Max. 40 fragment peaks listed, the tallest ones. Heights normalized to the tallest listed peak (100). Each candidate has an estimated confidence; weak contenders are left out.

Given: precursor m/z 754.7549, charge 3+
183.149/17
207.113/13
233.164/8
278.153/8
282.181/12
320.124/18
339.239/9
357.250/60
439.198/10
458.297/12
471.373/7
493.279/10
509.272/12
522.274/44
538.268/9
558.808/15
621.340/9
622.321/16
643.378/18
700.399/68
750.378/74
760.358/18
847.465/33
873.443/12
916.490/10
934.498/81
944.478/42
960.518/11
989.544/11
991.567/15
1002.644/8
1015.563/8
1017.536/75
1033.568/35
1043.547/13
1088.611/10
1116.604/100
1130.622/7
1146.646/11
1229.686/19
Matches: {"IIEHEQPLGVIVSFGGQTPLK": "very strong, 99%"}
Chemical formula: C104H168N26O30; Precursor error: +0.4 ppm; Share of listed intensity explained: 72%; Residues the ladder does not order: I1-H4, P7-L8, G16-Q17, P19-K21
Annotation: {"357.250": "y3", "458.297": "y4", "643.378": "y6", "700.399": "y7", "847.465": "y8", "934.498": "y9", "1033.568": "y10", "1146.646": "y11", "493.279": "b4", "622.321": "b5", "750.378": "b6", "960.518": "b8", "1017.536": "b9", "509.272": "b9++", "1116.604": "b10", "558.808": "b10++", "1229.686": "b11", "339.239": "y3-H2O", "916.490": "y9-H2O", "1015.563": "y10-H2O", "989.544": "a9", "1088.611": "a10"}
Probable second peptide in the scan: FGDFVALLDQDNR (2+, m/z 755.37): b3 320.124, y6 760.358, y7 873.443, y8 944.478, y9 1043.547

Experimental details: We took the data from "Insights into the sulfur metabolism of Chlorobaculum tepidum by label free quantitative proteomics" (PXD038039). Taxon: Chlorobaculum tepidum TLS. Protease: trypsin. Note that fragmentation was by HCD.